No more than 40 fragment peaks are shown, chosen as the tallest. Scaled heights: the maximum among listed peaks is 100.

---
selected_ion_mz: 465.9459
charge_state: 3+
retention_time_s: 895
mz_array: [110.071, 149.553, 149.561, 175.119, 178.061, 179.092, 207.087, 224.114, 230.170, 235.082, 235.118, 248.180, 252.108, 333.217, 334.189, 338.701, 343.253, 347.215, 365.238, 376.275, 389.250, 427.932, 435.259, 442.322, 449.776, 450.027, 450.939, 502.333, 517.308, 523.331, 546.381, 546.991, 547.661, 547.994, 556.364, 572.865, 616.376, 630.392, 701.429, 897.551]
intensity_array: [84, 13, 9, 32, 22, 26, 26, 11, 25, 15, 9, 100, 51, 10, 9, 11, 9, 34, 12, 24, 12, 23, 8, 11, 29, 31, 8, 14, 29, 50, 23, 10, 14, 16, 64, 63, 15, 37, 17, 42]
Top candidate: (+229.16)-GH(+57.02)VSLNLTLR
Certainty: 65%
Other candidates: nothing close
Precursor neutral mass: 1394.816 Da
Annotated peaks: y1 175.119; y3 389.250; y4 502.333; y5 616.376; y6++ 365.238; b4++ 334.189; y8-H2O 897.551; immonium H 110.071; intact tag 230.170

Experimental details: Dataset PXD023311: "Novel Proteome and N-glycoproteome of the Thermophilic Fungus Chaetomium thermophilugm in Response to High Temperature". Sampled organism(s): Thermochaetoides thermophila. Conditions of this sample: strain: CGMCC 3.17990; material: mycelium; medium: CCM medium; time: 3 days growth; temperature: 30, 50 and 55 °C mixed in one TMT set; fraction: 13. The proteins had been digested by trypsin. Mass spectrometer Q Exactive Plus, fragmentation HCD.